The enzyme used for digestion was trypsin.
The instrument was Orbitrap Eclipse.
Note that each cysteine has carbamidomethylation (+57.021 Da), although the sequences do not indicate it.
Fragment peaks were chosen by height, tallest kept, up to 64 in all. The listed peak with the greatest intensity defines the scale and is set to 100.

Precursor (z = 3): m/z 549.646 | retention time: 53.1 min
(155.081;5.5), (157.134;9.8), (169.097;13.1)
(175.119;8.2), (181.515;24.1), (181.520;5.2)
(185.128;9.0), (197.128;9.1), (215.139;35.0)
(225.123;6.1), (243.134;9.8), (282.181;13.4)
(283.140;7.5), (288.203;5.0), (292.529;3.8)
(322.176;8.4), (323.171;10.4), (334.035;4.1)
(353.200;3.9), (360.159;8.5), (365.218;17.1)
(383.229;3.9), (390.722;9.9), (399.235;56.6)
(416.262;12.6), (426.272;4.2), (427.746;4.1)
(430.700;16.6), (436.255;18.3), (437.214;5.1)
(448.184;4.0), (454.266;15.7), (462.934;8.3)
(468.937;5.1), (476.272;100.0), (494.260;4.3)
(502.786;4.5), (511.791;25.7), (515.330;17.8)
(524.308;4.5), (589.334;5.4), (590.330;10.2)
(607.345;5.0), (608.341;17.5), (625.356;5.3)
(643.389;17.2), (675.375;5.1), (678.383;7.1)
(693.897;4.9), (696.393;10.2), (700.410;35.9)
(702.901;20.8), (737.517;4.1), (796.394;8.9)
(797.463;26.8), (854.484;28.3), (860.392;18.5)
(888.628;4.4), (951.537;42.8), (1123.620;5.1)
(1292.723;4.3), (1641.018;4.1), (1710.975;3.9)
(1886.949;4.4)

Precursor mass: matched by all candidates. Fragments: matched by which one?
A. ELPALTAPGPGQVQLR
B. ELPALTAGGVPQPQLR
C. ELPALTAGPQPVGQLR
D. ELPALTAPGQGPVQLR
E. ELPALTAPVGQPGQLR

A, that is, ELPALTAPGPGQVQLR.

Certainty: very strong
Annotated peaks:
- 155.08: internal-PG
- 157.13: internal-AL-28
- 169.10: internal-PA
- 175.12: y1
- 185.13: internal-AL
- 215.14: a2
- 225.12: b2-18
- 243.13: b2
- 282.18: internal-LPA
- 283.14: internal-PGQ
- 288.20: y2
- 322.18: b3-18
- 323.17: internal-APGP
- 383.23: internal-PALT
- 390.72: y7-17^2+
- 399.24: y7^2+
- 416.26: y3
- 427.75: y8^2+
- 437.21: internal-PGPGQ
- 454.27: internal-PALTA
- 468.94: y14^3+
- 476.27: y9^2+
- 511.79: y10^2+
- 515.33: y4
- 524.31: b5
- 607.35: b6-18
- 625.36: b6
- 643.39: y5
- 678.38: b7-18
- 693.90: y14-18^2+
- 696.39: b7
- 700.41: y6
- 702.90: y14^2+
- 797.46: y7
- 854.48: y8
- 951.54: y9
- 1123.62: y11